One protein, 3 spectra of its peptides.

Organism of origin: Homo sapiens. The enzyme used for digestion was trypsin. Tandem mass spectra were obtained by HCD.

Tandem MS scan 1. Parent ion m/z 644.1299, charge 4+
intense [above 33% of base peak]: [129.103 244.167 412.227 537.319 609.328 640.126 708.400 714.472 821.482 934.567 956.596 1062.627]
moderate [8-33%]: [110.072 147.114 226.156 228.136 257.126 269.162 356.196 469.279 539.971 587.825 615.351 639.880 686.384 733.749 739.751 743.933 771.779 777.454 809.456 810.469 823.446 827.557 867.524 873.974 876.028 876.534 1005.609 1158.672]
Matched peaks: 147.114 -> y1, 244.167 -> y2, 615.351 -> y6, 686.384 -> y7, 823.446 -> y8, 412.227 -> y8^2, 587.825 -> y11^2, 743.933 -> y14^2, 809.456 -> y15^2, 539.971 -> y15^3, 873.974 -> y16^2, 771.779 -> y21^3, 714.472 -> b6, 827.557 -> b7, 956.596 -> b8, 1158.672 -> b10, 876.028 -> b15^2, 739.751 -> b20^3, 777.454 -> b21^3, 129.103 -> y1-H2O, 226.156 -> y2-H2O, 810.469 -> b14-H2O^2, 867.524 -> b15-NH3^2, 639.880 -> p-NH3^4, 110.072 -> immonium H, 640.126 -> p-NH3^4 13C, 876.534 -> b15^2 13C
Sequence: LFRLIALEMAKIHTIHANGSLPK
Probability: 0.99

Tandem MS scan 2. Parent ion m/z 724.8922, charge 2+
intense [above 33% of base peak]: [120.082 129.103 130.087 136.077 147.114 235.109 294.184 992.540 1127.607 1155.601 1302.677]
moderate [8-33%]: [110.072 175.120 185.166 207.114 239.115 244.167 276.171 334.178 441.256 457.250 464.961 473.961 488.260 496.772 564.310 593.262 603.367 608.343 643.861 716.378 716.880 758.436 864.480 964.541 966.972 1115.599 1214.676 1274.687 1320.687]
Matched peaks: 147.114 -> y1, 294.184 -> y2, 457.250 -> y3, 1115.599 -> y8, 1214.676 -> y9, 235.109 -> b2, 334.178 -> b3, 603.367 -> b5, 864.480 -> b7, 992.540 -> b8, 496.772 -> b8^2, 1155.601 -> b9, 1302.677 -> b10, 129.103 -> y1-H2O, 130.087 -> y1-NH3, 276.171 -> y2-H2O, 488.260 -> b8-NH3^2, 207.114 -> a2, 964.541 -> a8, 1127.607 -> a9, 716.378 -> p-NH3^2, 120.082 -> immonium F, 136.077 -> immonium Y, 716.880 -> p-NH3^2 13C
Sequence: YAVIRFNQYFK
Probability: 0.99

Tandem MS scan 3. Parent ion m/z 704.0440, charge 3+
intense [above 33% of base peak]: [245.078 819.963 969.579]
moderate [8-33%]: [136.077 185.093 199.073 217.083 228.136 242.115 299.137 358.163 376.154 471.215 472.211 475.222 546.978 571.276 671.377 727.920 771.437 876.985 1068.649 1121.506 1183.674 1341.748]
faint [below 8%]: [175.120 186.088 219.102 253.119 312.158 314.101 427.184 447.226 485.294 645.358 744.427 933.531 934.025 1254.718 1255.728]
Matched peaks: 175.120 -> y1, 645.358 -> y5, 744.427 -> y6, 969.579 -> y8, 485.294 -> y8^2, 1068.649 -> y9, 1183.674 -> y10, 1254.718 -> y11, 1341.748 -> y12, 671.377 -> y12^2, 727.920 -> y13^2, 771.437 -> y14^2, 819.963 -> y15^2, 876.985 -> y16^2, 933.531 -> y17^2, 245.078 -> b2, 358.163 -> b3, 472.211 -> b4, 217.083 -> a2, 185.093 -> PS internal, 228.136 -> IN internal, 299.137 -> NPS internal, 312.158 -> DVP internal, 571.276 -> PSLSAD internal, 934.025 -> y17^2 13C, 1255.728 -> y11 13C
Sequence: N[+0.9840]EINPSLSADVPKVEVLER
Probability: 0.99

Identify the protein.
Ethanolamine kinase 2 (ETNK2, Q9NVF9).

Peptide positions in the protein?
LFRLIALEMAKIHTIHANGSLPK (171-193), NEINPSLSADVPKVEVLER (209-227), YAVIRFNQYFK (364-374).

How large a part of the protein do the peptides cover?
In residues: 53 of 386, or 14%.